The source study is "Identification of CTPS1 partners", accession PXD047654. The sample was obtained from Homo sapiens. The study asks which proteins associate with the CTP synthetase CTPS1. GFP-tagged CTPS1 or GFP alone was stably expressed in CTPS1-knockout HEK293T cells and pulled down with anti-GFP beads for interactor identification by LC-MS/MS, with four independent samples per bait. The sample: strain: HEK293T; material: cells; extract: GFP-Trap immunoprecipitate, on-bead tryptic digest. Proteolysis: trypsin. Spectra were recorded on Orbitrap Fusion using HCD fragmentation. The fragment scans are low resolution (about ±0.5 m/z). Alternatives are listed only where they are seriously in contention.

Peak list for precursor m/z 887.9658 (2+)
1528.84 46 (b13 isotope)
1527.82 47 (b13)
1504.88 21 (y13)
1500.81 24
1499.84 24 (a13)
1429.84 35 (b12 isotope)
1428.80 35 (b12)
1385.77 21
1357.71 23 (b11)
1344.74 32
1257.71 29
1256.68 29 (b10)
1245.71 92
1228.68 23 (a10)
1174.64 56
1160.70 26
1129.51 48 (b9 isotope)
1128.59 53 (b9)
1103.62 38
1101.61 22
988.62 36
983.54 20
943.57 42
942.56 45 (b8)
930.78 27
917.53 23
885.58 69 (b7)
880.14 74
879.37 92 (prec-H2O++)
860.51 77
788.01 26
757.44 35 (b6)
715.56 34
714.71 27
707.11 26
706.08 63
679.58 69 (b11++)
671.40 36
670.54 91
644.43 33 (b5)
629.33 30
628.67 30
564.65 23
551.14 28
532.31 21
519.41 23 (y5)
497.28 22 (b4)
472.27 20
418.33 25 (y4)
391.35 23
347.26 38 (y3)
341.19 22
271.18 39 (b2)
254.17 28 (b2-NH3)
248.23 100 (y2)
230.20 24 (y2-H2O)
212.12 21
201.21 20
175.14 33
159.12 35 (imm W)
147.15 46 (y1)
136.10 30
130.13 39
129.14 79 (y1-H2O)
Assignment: NRPEFLQGWQTAVTK
Probability: 0.99
Molecular formula: C80H123N23O23
Bond coverage: 12 of 14
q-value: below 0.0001
From protein: Sentrin-specific protease 5 (SENP5, Q96HI0)
Protein's organism: Homo sapiens
Residues whose order the peaks leave open: N1-R2, P3-E4